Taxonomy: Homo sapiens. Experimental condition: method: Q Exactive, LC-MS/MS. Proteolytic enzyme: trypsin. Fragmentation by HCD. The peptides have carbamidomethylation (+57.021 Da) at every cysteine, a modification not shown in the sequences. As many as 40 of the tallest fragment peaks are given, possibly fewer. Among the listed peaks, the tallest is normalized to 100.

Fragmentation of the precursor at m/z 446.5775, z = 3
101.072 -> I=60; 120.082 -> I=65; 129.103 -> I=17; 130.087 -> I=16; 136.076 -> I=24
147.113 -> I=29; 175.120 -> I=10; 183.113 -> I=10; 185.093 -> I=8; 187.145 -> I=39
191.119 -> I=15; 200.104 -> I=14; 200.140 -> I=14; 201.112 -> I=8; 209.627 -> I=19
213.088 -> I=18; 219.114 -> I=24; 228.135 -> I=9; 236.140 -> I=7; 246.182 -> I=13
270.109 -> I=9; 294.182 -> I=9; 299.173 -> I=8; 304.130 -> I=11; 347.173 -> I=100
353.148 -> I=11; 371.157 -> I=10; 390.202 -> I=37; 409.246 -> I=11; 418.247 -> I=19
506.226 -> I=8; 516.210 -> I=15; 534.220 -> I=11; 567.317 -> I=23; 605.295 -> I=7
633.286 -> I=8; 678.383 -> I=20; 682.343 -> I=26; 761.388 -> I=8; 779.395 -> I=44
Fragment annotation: y1 +K 147.113, y2 +V 246.182, y3 +Y 409.246, y5 +GT 567.317, y6 +D 682.343, y7 +P 779.395, y7 2+ 390.202, b2 +FA 219.114, b3 +Q 347.173, y1-H2O 129.103, y1-NH3 130.087, y7-H2O 761.388, a2 191.119, internal PD-CO 185.093, internal AQ 200.104, internal QV-CO 200.140, internal PD 213.088, internal QV 228.135, internal PDG 270.109, internal AQV 299.173, internal PDGT 371.157, internal PDGTY 534.220, immonium Q 101.072, immonium F 120.082, immonium Y 136.076
Top candidate: FAQVLPDGTYVK (99%)
Modifications: none; Formula: C63H96N14O18; Calculated mass: 1336.7027 Da; Bond coverage: 8 of 11; Precursor neutral mass: 1336.711 Da; Order not fixed by the main ion series: F1-A2, V4-L5, G8-T9